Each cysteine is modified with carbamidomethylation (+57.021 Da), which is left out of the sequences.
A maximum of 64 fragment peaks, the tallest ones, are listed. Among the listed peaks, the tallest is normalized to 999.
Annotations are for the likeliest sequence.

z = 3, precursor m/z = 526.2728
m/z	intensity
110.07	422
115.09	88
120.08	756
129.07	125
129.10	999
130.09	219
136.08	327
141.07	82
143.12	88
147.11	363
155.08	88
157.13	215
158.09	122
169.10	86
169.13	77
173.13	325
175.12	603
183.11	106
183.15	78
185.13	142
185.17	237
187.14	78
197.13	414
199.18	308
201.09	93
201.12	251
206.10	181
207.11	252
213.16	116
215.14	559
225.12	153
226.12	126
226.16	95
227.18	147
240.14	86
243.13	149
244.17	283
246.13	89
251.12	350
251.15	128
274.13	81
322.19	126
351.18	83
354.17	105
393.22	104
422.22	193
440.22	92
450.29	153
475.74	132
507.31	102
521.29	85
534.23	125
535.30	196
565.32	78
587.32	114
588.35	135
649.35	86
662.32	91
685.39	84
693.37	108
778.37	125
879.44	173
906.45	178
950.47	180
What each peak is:
* 120.08 = imm(F)
* 158.09 = y1-NH3
* 175.12 = y1
* 215.14 = a2
* 225.12 = b2-H2O
* 243.13 = b2
* 322.19 = y2
* 354.17 = b3-H2O
* 440.22 = y7^2
* 450.29 = y3
* 475.74 = y8^2
* 565.32 = y4
* 693.37 = y5
* 879.44 = y7
* 950.47 = y8
Top hit: ELEAALAGEQDKFR (0.99)
PTMs: none | Elemental formula: C68H109N19O24 | Mass error: +4.6 ppm | Backbone bonds with an ion: 8 of 13 | From protein: Lamin B2 (LOC100730501, A0A286XTM8) | Location: 324-337
Probable second peptide in the scan: ELVSLKQEQQAFR (3+), giving y3 393.22, y4 521.29, y5 649.35, y7 906.45

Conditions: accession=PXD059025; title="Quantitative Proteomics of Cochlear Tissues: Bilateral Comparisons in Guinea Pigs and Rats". Organisms in this study: Rattus norvegicus and Cavia porcellus. Sample details: run type: fraction series; material: cochlea (whole tissue); health: healthy; extract: SDS-PAGE in-gel trypsin digest; fraction: gel slice 4. The enzyme used for digestion was trypsin. Instrument and fragmentation method: Q Exactive, HCD.